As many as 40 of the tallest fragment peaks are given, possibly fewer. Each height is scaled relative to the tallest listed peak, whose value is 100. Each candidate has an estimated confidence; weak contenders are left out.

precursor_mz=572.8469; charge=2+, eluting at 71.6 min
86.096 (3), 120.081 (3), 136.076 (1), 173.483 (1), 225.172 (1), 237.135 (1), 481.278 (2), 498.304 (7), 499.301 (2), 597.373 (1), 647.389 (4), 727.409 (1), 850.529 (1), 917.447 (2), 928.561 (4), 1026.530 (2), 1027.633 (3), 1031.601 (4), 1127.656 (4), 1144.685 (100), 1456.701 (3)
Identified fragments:
86.096: immonium L/I
136.076: immonium Y
481.278: b4-NH3
498.304: b4
597.373: b5
647.389: y5
850.529: b7
1144.685: prec
Rank 1: RLLDVPRYL
Conf.: 0.90
Theoretical neutral mass: 1143.6764 Da
Precursor error: +2.5 ppm
Bond coverage: 3 of 8
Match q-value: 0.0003
Species: Homo sapiens

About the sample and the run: In terms of species, the sample is from Homo sapiens. Recorded for this sample: run type: fraction series; strain: SK-N-MC expressing HLA-A*02:01; material: cells; health: Ewing sarcoma; treatment: untreated; extract: HLA class I peptides (bb7.2 immunoprecipitation); fraction: 7. The peptides were analyzed without enzymatic digestion. The mass spectrometer was Orbitrap Fusion.